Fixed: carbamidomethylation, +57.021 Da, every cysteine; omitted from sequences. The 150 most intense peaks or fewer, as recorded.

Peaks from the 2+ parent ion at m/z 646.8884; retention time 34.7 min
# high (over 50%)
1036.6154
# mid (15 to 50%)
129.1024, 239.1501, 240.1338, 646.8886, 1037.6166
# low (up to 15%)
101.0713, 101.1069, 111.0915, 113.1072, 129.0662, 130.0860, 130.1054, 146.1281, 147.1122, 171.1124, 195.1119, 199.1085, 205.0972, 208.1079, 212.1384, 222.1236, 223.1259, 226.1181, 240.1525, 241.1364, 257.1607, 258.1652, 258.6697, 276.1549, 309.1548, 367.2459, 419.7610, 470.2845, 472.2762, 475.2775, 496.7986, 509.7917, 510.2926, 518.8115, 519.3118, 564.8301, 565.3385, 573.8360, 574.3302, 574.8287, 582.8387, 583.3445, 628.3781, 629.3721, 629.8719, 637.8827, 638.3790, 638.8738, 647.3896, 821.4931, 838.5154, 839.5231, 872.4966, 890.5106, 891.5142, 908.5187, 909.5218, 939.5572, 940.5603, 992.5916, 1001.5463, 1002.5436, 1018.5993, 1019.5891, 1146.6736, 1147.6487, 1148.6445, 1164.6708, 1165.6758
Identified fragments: imm Q 101.0713 | a1 101.1069 | y1-H2O 129.1024 | y1-NH3 130.0860 | y1-H2O M+1 130.1054 | y1 147.1122 | int(PT-CO) 171.1124 | int(PT) 199.1085 | int(QP) 226.1181 | b2-H2O 239.1501 | b2-NH3 240.1338 | b2-H2O M+1 240.1525 | b2-NH3 M+1 241.1364 | b2 257.1607 | b2 M+1 258.1652 | y2 276.1549 | int(PLR) 367.2459 | y7²⁺ 419.7610 | y8²⁺ 470.2845 | y4 472.2762 | y9²⁺ 518.8115 | y9²⁺ M+1 519.3118 | b10-H2O²⁺ 564.8301 | b10²⁺ 573.8360 | y10-NH3²⁺ 574.3302 | y10-NH3²⁺ M+1 574.8287 | y10²⁺ 582.8387 | y10²⁺ M+1 583.3445 | y5 628.3781 | p-H2O²⁺ 637.8827 | p-H2O²⁺ M+1 638.3790 | p²⁺ 646.8886 | p²⁺ M+1 647.3896 | b7 821.4931 | y7 838.5154 | y7 M+1 839.5231 | y8 939.5572 | y8 M+1 940.5603 | y9-H2O 1018.5993 | y9-NH3 1019.5891 | y9 1036.6154 | y9 M+1 1037.6166 | b10 1146.6736 | y10-NH3 1147.6487 | y10-NH3 M+1 1148.6445 | y10 1164.6708 | y10 M+1 1165.6758
Top candidate: KQPTPLRPVEK
Confidence: 0.99
Modified residues: none
Monoisotopic mass: 1291.7612 Da
Precursor mass error: +0.8 ppm
Intensity explained: 89%
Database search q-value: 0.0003
Order not shown by the fragments: P5-L6, P8-V9

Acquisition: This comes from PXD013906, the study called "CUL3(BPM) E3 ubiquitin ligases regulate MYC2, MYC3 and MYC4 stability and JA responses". The sample under study is from Arabidopsis thaliana. Sample conditions: material: seedlings; genotype: 35S:GFP-BPM6 overexpression; extract: co-immunoprecipitation. Peptides were produced with trypsin as the protease. Instrument | Q Exactive.